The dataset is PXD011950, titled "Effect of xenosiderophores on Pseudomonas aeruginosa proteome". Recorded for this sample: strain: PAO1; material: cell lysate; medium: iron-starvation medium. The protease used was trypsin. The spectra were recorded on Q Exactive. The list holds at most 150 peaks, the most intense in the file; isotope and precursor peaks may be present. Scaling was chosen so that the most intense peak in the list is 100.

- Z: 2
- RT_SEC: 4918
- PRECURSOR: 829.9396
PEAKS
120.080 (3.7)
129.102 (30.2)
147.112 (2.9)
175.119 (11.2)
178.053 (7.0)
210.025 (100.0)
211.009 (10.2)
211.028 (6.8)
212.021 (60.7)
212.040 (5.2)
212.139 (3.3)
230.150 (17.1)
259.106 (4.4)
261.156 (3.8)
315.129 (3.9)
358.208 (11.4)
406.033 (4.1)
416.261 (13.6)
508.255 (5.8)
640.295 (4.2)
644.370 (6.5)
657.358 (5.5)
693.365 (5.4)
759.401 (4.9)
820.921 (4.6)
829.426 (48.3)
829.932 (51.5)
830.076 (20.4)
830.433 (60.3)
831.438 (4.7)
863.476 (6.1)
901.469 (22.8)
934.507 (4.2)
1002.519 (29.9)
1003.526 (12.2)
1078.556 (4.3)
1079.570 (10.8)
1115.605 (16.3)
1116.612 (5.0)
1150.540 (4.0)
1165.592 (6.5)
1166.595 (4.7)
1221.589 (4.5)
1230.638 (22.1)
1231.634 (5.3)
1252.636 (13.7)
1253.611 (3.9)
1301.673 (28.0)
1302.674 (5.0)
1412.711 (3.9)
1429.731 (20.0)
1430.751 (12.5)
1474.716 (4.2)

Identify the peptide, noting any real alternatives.
TKQADLTAADLDAAVR - very strong

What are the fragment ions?
175.119 is y1, 416.261 is y4, 644.370 is y6, 759.401 is y7, 901.469 is y9, 1002.519 is y10, 1115.605 is y11, 1230.638 is y12, 1301.673 is y13, 1429.731 is y14, 230.150 is b2, 358.208 is b3, 657.358 is b6, 508.255 is b10^2, 1412.711 is y14-NH3, 212.139 is b2-H2O, 315.129 is internal QAD, 1003.526 is y10 13C, 1116.612 is y11 13C, 1231.634 is y12 13C, 1302.674 is y13 13C

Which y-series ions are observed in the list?
y1, y4, y6, y7, y9, y10, y11, y12, y13 and y14.